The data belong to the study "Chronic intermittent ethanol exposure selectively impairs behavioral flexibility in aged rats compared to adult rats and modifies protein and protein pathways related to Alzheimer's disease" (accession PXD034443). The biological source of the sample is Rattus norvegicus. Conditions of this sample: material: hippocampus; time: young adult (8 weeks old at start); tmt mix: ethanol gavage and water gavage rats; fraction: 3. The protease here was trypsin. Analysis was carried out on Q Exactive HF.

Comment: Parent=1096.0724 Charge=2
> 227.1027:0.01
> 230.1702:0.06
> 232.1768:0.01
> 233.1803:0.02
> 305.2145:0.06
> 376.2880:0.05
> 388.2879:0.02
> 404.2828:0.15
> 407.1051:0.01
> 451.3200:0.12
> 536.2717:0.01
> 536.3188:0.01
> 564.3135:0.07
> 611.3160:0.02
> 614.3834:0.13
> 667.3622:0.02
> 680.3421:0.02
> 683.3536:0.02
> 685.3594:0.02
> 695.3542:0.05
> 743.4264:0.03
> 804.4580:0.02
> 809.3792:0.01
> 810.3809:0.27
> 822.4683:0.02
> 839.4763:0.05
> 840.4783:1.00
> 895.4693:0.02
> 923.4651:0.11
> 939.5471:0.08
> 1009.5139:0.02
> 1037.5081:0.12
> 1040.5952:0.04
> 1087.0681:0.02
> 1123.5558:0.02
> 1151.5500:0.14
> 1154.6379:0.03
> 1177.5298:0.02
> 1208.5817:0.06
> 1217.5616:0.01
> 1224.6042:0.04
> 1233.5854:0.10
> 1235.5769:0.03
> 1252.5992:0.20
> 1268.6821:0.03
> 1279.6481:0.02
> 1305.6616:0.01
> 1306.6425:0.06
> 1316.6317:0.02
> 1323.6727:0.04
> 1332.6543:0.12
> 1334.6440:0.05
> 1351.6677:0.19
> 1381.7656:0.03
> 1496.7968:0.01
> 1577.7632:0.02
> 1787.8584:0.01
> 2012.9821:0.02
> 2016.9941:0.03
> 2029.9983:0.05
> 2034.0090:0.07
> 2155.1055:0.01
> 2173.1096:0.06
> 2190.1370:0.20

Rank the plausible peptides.
[+304.2071]-VC[+57.0215]MDLNNTVPEYK[+304.2071] (confidence 99%)

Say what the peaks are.
227.1027: int. PE; 305.2145: tag ion; 376.2880: a1; 404.2828: b1; 407.1051: int. C[+57.0215]MD; 451.3200: y1; 536.3188: a2; 564.3135: b2; 614.3834: y2; 667.3622: a3; 695.3542: b3; 743.4264: y3; 810.3809: b4; 822.4683: y4-H2O; 840.4783: y4; 895.4693: a5; 923.4651: b5; 939.5471: y5; 1009.5139: a6; 1037.5081: b6; 1040.5952: y6; 1087.0681: precursor-H2O 2+; 1123.5558: a7; 1151.5500: b7; 1154.6379: y7; 1224.6042: a8; 1235.5769: b8-NH3; 1252.5992: b8; 1268.6821: y8; 1323.6727: a9; 1334.6440: b9-NH3; 1351.6677: b9; 1381.7656: y9; 1496.7968: y10; 1577.7632: b11; 1787.8584: y12

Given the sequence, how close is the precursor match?
-0.3 ppm, based on a calculated m/z of 1096.0728.

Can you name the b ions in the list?
b1, b2, b3, b4, b5, b6, b7, b8, b9 and b11.

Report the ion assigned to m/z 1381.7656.
m/z 1381.7656 is labelled y9, which refers to the last 9 residues (LNNTVPEYK), charge 1+.

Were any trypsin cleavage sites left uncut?
No missed sites.